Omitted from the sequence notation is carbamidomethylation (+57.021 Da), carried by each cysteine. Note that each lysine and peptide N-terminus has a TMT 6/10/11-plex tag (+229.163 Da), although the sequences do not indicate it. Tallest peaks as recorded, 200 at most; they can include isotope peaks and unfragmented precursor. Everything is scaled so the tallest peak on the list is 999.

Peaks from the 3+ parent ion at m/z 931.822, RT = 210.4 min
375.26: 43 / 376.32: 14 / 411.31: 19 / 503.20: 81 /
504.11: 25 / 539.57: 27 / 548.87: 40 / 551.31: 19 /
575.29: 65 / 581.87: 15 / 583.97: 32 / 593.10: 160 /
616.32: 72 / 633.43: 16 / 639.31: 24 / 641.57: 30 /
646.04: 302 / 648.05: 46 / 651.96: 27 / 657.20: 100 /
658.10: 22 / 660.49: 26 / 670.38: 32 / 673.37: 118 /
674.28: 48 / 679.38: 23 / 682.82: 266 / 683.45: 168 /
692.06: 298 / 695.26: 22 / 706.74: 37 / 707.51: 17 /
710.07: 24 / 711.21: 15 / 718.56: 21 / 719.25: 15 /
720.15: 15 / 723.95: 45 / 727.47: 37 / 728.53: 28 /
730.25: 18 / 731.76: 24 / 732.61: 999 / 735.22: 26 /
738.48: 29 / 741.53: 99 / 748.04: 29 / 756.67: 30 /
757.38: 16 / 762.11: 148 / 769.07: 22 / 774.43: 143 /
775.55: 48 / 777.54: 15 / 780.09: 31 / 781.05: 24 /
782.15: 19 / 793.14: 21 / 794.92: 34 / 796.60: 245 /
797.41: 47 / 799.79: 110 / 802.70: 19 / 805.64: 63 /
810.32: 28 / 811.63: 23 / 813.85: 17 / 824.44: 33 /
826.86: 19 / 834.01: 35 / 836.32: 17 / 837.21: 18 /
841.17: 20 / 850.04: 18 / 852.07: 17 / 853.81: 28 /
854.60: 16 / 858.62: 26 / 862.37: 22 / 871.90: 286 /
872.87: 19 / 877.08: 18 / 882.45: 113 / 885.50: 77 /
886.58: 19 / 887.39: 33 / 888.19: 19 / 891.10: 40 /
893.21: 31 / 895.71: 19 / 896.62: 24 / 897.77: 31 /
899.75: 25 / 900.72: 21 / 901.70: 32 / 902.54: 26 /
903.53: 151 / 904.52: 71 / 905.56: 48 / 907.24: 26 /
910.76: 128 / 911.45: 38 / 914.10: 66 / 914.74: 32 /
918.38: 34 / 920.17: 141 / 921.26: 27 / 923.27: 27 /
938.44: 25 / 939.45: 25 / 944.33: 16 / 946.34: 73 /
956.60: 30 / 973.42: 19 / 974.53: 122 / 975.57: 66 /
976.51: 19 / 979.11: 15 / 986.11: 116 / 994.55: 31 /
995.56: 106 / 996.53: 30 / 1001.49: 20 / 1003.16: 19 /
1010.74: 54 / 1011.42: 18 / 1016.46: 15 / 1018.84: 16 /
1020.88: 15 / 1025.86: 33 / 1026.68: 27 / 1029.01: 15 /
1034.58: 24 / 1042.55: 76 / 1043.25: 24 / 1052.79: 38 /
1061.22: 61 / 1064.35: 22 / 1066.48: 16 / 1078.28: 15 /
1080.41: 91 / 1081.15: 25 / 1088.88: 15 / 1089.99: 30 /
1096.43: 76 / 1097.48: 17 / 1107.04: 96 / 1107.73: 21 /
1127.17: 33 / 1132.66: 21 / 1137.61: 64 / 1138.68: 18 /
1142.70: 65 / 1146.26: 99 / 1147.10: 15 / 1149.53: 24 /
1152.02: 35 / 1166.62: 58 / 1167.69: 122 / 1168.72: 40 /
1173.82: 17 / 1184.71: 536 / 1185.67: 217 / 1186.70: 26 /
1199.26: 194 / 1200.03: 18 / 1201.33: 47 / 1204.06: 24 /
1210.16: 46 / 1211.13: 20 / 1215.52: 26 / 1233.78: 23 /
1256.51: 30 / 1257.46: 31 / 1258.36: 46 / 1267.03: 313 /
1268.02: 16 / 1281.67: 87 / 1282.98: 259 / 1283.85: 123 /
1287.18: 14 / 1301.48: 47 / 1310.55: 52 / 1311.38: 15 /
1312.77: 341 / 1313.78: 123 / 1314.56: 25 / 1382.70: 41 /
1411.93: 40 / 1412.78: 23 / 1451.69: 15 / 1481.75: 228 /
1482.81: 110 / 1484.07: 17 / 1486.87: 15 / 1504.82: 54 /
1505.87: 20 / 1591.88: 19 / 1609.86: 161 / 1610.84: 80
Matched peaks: {"375.26": "y3", "503.20": "y4", "616.32": "y5", "673.37": "y6", "774.43": "y7", "903.53": "y8", "974.53": "y9", "1184.71": "y11", "593.10": "y11^2", "1312.77": "y12", "657.20": "y12^2", "882.45": "b6", "995.56": "b7", "1281.67": "b10", "1382.70": "b11", "692.06": "b11^2", "1481.75": "b12", "741.53": "b12^2", "1609.86": "b13", "910.76": "b15^2", "1146.26": "b20^2", "1267.03": "b22^2", "885.50": "y8-18", "732.61": "b12-18^2", "796.60": "b13-18^2", "1167.69": "b9 or y11-17", "504.11": "y4 isotope", "674.28": "y6 isotope", "775.55": "y7 isotope", "886.58": "y8-18 isotope", "904.52": "y8 isotope", "975.57": "y9 isotope", "996.53": "b7 isotope", "1185.67": "y11 isotope", "1313.78": "y12 isotope", "1482.81": "b12 isotope", "1610.84": "b13 isotope"}
Call: SSEDSFLTANTVQPLAETGLQLSR (almost certain)
PTMs: only the fixed ones; Chemical formula: C117[13C]4H198N31[15N]O43; Calculated monoisotopic mass: 2792.4395 Da; Matched intensity: 47%; Bonds covered: 14 of 23; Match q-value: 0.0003; Organism: Rattus norvegicus; Observed mass: 2792.444 Da; Termini: one end was not made by the enzyme; Order taken from the database: S1-F6, T8-N10, P14-L15, S23-R24

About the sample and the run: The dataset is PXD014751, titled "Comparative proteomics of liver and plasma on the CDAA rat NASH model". Species: Rattus norvegicus. Digestion was done with trypsin. Which instrument and fragmentation? Orbitrap Fusion Lumos and CID. MS2 resolution: low (0.5 m/z tolerance).